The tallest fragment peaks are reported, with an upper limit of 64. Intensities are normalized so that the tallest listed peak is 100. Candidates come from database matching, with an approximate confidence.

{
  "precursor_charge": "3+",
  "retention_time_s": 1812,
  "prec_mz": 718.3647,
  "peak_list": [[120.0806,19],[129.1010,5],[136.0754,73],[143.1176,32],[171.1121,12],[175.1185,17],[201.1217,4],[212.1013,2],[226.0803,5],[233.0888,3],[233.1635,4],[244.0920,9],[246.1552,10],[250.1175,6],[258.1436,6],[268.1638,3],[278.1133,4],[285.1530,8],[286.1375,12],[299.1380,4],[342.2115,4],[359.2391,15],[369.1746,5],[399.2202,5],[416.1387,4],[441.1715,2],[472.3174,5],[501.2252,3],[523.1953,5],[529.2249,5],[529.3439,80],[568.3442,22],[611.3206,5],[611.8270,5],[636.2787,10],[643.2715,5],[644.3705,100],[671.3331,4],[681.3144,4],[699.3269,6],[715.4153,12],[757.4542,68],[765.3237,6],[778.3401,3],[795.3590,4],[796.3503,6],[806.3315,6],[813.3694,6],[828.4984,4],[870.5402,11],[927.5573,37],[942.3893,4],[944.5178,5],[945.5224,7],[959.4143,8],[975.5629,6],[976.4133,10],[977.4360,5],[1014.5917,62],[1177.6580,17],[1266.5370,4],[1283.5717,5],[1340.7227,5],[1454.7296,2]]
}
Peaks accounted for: 175.1185 is y1; 246.1552 is y2; 359.2391 is y3; 472.3174 is y4; 529.3439 is y5; 644.3705 is y6; 757.4542 is y7; 870.5402 is y8; 927.5573 is y9; 1014.5917 is y10; 1177.6580 is y11; 1340.7227 is y12; 171.1121 is b2; 285.1530 is b3; 529.2249 is b5; 699.3269 is b7; 813.3694 is b8; 342.2115 is y3-NH3; 681.3144 is b7-H2O; 795.3590 is b8-H2O; 796.3503 is b8-NH3; 959.4143 is b9-NH3; 1266.5370 is b12-NH3; 143.1176 is a2; 501.2252 is a5; 671.3331 is a7; 226.0803 is internal NE-H2O; 244.0920 is internal NE; 250.1175 is internal NY-CO; 258.1436 is internal SGL; 278.1133 is internal NY; 286.1375 is internal DGI; 399.2202 is internal GLID; 416.1387 is internal NEDG; 136.0754 is imm. Y
Call: GINEDGINYYSGLIDGLIAR, probability 99%
PTMs: none
Calculated monoisotopic mass: 2152.0800 Da
Matched intensity: 79%

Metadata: Taxonomy: Arabidopsis thaliana. The study profiles proteins interacting with the receptor kinase FERONIA in Arabidopsis using pupylation-based proximity tagging (PUP-IT) with FLAG-PupE enrichment. Protoplasts transiently expressing FER-PafA (or PafA alone) and seedlings or flowers of an estradiol-inducible PUP-IT FER transgenic line (estradiol versus DMSO) were analysed in triplicate. Anti-FLAG immunoprecipitation of pupylated proteins, SDS-PAGE, in-gel trypsin digestion, C18 tip cleanup; Easy-nLC 1200 C18 42-min gradient, Orbitrap Fusion Lumos DDA, label-free quantification in Proteome Discoverer 2.2. Recorded for this sample: strain: Col-0; extract: anti-FLAG immunoprecipitation of pupylated proteins. Peptides were produced with trypsin as the protease. Instrument = Orbitrap Fusion Lumos; fragmentation = HCD.